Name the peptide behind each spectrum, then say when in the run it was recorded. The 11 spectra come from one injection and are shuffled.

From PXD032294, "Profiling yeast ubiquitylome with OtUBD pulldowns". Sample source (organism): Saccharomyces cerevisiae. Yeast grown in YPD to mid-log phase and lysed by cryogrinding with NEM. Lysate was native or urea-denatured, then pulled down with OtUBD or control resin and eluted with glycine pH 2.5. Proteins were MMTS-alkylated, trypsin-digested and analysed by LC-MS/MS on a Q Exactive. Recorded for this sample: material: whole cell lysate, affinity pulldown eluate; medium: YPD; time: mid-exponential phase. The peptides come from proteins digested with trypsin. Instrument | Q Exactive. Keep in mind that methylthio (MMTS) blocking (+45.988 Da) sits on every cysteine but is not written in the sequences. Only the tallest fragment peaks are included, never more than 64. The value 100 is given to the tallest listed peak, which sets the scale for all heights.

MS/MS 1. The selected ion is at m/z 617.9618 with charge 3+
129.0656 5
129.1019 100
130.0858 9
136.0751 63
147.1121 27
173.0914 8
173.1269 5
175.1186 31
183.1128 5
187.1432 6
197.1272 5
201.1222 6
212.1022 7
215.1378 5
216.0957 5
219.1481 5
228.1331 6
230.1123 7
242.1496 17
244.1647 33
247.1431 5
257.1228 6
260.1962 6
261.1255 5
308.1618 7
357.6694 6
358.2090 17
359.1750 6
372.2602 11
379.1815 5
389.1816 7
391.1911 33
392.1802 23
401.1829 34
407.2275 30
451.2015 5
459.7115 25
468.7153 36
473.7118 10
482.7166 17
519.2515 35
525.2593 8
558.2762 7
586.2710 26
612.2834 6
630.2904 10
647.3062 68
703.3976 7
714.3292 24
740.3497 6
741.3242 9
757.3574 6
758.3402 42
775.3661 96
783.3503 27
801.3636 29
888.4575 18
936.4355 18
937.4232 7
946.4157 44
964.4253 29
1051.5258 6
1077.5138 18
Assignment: (-17.03)-QLSHHQSYIQQQSER, probability 99%
Explained peaks: y6 (775.37), y5 (647.31), Imm-Y (136.08), b8-18 (946.42), y6-17 (758.34), y4 (519.25), b7^2 (401.18), y3 (391.19), y1 (175.12), b7 (801.36), b8 (964.43), b7-18 (783.35), b5 (586.27), b6 (714.33), b7-18^2 (392.18), a8 (936.44), y7 (888.46), b9 (1077.51), IQ internal (242.15), b8^2 (482.72), y5-17 (630.29), b8-18^2 (473.71), a5 (558.28), y8 (1051.53), LS internal (201.12), y6-18 (757.36), QQ internal (257.12), precursor-17^3 (612.28), b6^2 (357.67), a2 (197.13), y6-18^2 (379.18), LS-28 internal (173.13), QS internal (216.10), LS-18 internal (183.11)
Retention time: 49.2 min

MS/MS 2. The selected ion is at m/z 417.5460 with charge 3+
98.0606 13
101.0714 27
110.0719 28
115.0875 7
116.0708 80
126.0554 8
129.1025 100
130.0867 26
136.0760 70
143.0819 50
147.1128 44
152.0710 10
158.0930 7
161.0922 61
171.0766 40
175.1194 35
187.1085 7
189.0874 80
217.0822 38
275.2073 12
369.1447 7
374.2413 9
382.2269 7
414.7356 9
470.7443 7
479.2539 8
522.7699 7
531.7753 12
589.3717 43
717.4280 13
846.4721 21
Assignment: STSEEQSNLKK, probability 99%
Explained peaks: y1-18 (129.10), b2 (189.09), a2 (161.09), y1 (147.11), y5 (589.37), b2-18 (171.08), SE internal (217.08), Imm-Q (101.07), y1-17 (130.09), y7 (846.47), y6 (717.43), y2 (275.21), y9^2 (531.78), y7-18^2 (414.74), y8-18^2 (479.25), y9-18^2 (522.77)
Retention time: 20.1 min

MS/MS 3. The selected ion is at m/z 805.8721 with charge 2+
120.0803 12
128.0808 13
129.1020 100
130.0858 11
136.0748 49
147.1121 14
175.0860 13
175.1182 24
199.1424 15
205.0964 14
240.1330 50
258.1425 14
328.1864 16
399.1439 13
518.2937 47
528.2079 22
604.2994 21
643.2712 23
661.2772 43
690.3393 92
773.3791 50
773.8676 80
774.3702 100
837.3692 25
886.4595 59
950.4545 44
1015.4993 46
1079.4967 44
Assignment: (-17.03)-QYEKELM(+15.99)GDELTR, probability 99%
Explained peaks: b6 (774.37), y6 (690.34), precursor-64^2 (773.87), y8-64 (886.46), EK-18 internal (240.13), y7-64 (773.38), Imm-Y (136.07), y4 (518.29), y9-64 (1015.50), y9 (1079.50), y8 (950.45), b5 (661.28), y7 (837.37), y1 (175.12), b5-18 (643.27), y10^2 (604.30), EK internal (258.14)
Retention time: 85.9 min

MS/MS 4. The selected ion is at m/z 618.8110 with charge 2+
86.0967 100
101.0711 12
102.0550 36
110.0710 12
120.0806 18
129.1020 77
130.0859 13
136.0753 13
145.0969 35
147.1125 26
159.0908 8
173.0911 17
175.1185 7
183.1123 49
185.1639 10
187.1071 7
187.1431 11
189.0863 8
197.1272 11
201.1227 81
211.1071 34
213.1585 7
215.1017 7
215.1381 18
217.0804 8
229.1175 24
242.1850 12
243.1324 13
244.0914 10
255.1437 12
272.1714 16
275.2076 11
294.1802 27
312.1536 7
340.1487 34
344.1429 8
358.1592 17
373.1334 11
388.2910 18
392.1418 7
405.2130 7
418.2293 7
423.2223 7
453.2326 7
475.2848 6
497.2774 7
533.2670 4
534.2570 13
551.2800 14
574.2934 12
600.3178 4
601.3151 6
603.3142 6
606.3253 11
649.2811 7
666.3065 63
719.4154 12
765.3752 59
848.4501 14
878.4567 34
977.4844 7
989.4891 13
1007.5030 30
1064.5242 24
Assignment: TASEELMNTLK, probability 99%
Explained peaks: Imm-L/I (86.10), y1-18 (129.10), Imm-E (102.06), a2 (145.10), y1 (147.11), y9 (1064.52), b2 (173.09), y7 (848.45), y1-17 (130.09), y6 (719.42), y2-18 (242.19), y5 (606.33), y8 (977.48), y4 (475.28)
Further peaks fit a co-eluting peptide: EVELVDQEFK/2 at m/z 618.31, with b2 (229.12), y2 (294.18), b3 (358.16), y3 (423.22), y4 (551.28), y5 (666.31), y6 (765.38), y7 (878.46), y8 (1007.50)
Retention time: 90.4 min

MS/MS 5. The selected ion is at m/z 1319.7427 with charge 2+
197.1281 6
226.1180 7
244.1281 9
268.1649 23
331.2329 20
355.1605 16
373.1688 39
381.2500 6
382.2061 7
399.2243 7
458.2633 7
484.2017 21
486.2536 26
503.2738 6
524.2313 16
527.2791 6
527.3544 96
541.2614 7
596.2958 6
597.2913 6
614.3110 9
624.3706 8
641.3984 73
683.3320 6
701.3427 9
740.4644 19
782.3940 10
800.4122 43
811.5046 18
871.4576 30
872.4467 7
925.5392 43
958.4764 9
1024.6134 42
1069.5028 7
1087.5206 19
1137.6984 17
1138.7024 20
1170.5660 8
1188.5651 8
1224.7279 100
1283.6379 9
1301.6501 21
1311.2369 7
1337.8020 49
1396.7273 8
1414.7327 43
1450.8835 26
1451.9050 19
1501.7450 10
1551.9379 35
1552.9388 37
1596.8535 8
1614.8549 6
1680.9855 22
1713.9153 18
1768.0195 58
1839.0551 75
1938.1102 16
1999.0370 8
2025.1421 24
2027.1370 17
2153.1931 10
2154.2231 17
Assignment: DKEIQSVASETLISIVNAVNPVAIK, probability 99%
Explained peaks: y12 (1224.73), y5 (527.35), y18 (1839.06), y6 (641.40), y17 (1768.02), y13 (1337.80), b7 (800.41), b13 (1414.73), y9 (925.54), y10 (1024.61), b3 (373.17), y15 iso1 (1552.94), y15 (1551.94), b8 (871.46), b4 (486.25), y14 (1450.88), y20 (2025.14), PVA internal (268.16), y16 (1680.99), b12 (1301.65), y3 (331.23), y11 iso1 (1138.70), y7 (740.46), b10 (1087.52), y8 (811.50), b16 (1713.92), y11 (1137.70), b3-18 (355.16), y19 (1938.11), b14 (1501.75), b7-18 (782.39), y21 (2153.19), b6 (701.34), b12-18 (1283.64), b9 (958.48), b2 (244.13), b5 (614.31), b11-18 (1170.57), b11 (1188.57), b13-18 (1396.73), y6-17 (624.37), b15-18 (1596.85), AVNP internal (382.21), precursor-17^2 (1311.24), b10-18 (1069.50), b2-18 (226.12), b15 (1614.85), b5-17 (597.29), PV internal (197.13), b5-18 (596.30), b6-18 (683.33), PVAI internal (381.25)
Retention time: 167.6 min

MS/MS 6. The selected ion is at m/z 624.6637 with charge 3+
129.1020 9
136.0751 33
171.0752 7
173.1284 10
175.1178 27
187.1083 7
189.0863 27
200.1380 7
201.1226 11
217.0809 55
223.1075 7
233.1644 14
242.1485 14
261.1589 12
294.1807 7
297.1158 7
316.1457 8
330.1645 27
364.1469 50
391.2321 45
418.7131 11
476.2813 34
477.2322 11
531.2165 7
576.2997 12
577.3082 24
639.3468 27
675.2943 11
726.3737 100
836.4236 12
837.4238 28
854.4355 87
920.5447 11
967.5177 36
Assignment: SEFLVSEIIQSYTSLR, probability 99%
Explained peaks: y6 (726.37), y7 (854.44), b2 (217.08), b3 (364.15), y8 (967.52), y4 (476.28), Imm-Y (136.08), y1 (175.12), y5 (639.35), SEI internal (330.16), a2 (189.09), FL-28 internal (233.16), IQ internal (242.15), b5 (576.30), FL internal (261.16), y7-18 (836.42), b4 (477.23), SL internal (201.12), y7-18^2 (418.71), SL-28 internal (173.13), VS internal (187.11)
Retention time: 165.2 min

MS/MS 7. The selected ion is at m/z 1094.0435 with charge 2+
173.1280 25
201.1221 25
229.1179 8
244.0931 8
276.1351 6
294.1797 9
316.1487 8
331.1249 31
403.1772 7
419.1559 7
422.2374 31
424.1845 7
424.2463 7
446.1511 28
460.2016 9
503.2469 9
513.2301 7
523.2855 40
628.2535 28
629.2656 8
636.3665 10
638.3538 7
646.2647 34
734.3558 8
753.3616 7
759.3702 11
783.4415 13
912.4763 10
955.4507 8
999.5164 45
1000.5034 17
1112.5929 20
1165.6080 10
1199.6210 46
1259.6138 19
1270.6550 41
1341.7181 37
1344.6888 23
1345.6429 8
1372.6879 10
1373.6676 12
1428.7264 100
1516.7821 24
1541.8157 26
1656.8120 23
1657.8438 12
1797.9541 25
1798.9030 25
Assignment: SIDSGADISAASISEFLTGAFK, probability 99%
Explained peaks: y14 (1428.73), y11 (1199.62), y9 (999.52), y12 (1270.66), y5 (523.29), b7 (646.26), y4 (422.24), DSGA internal (331.12), b7-18 (628.25), y15 (1541.82), b2 (201.12), a2 (173.13), y10 (1112.59), y7 (783.44), y6 (636.37), y8 (912.48), b5 (460.20), y2 (294.18), b3 (316.15), GAD internal (244.09), ID internal (229.12), b4 (403.18), b6-18 (513.23), GAF internal (276.14)
Retention time: 166.1 min

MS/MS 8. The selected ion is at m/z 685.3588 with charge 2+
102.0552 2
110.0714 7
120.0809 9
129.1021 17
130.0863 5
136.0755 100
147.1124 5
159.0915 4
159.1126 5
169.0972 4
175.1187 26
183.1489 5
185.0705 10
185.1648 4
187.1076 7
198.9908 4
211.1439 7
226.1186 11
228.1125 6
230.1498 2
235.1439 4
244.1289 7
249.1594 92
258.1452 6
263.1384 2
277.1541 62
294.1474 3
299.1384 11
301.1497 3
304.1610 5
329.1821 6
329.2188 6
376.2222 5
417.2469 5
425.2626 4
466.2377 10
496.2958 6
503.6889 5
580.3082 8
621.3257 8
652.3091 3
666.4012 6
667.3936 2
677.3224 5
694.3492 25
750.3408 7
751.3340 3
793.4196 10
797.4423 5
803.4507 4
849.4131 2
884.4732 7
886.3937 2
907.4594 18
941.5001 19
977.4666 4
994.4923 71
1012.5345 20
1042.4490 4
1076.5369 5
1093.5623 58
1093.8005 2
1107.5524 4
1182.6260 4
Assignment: YLVSNVNYIER, probability 99%
Explained peaks: Imm-Y (136.08), a2 (249.16), y8 (994.49), b2 (277.15), y9 (1093.56), y1 (175.12), y5 (694.35), y7 (907.46), y6 (793.42), y4 (580.31), VS internal (187.11), y3 (417.25), y5-17 (677.32), y9-17 (1076.54), y2 (304.16), b3 (376.22), VS-28 internal (159.11), VS-18 internal (169.10), y8-17 (977.47), VSN internal (301.15), Imm-E (102.06)
Retention time: 92.5 min

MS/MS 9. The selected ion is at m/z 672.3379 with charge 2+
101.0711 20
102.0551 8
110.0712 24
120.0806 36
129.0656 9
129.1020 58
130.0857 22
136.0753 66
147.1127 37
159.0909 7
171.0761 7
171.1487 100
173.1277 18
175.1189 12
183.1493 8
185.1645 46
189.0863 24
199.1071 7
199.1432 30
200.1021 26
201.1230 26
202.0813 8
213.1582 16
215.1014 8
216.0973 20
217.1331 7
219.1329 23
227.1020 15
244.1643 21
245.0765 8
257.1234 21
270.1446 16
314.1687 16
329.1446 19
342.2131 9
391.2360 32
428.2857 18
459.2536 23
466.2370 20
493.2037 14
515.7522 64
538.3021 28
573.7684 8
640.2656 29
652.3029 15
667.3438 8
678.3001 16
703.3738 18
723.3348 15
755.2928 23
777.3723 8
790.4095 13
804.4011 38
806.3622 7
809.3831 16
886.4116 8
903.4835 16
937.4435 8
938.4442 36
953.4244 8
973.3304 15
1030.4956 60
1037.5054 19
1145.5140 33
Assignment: VVDPEHEFPFK, probability 99%
Explained peaks: a2 (171.15), y8^2 (515.75), y8 (1030.50), y1-18 (129.10), y6 (804.40), y1 (147.11), Imm-F (120.08), y9 (1145.51), y3 (391.24), b2 (199.14), PEHEF internal (640.27), y4 (538.30), Imm-H (110.07), y1-17 (130.09), b3 (314.17), PEHE internal (493.20), b8 (953.42), y5 (667.34), Imm-E (102.06), b7 (806.36)
Retention time: 96.2 min

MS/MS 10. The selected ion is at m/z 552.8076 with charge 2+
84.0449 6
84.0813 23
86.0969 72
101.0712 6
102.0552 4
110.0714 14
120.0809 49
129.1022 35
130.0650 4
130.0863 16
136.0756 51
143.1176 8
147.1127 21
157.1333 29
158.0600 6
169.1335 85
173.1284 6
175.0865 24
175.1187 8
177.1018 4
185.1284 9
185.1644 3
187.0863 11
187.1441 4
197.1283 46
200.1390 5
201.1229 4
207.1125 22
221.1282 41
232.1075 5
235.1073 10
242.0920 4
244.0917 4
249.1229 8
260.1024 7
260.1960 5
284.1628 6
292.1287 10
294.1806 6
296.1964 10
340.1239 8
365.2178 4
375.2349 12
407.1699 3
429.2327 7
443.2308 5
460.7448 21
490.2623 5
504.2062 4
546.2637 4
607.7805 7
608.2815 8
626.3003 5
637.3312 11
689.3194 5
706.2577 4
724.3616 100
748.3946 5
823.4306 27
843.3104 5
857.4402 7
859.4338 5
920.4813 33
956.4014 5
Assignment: ALPVSFDSIR, probability 99%
Explained peaks: y6 (724.36), Imm-L/I (86.10), Imm-F (120.08), y8 (920.48), a2 (157.13), y7 (823.43), y8^2 (460.74), y3 (375.23), y5 (637.33), b2 (185.13), y1 (175.12), PVS internal (284.16), y4 (490.26)
Retention time: 109.4 min

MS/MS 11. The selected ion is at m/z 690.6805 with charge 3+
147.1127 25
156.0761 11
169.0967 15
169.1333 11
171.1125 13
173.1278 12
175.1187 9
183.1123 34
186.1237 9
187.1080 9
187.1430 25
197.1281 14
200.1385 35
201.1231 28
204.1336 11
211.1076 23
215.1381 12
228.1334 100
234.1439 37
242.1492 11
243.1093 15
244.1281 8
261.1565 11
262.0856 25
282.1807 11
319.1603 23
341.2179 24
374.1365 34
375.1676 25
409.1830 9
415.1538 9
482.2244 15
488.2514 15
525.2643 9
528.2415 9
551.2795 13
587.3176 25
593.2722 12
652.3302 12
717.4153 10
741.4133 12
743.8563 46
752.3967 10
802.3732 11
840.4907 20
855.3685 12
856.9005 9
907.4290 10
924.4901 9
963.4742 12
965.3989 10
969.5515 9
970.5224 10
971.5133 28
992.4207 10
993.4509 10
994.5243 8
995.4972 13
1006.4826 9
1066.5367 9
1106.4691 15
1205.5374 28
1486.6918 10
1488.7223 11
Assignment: INLQDPAIVNHFDCPLSK, probability 90%
Explained peaks: b2 (228.13), y13^2 (743.86), y2 (234.14), a2 (200.14), y10 (1205.54), y1 (147.11), b3 (341.22), b2-17 (211.11), y9 (1106.47), y5 (593.27), y7 (855.37), PAI internal (282.18), y8 (992.42), y13 (1486.69), b7 (752.40), y15-17^2 (856.90)
Retention time: 142.0 min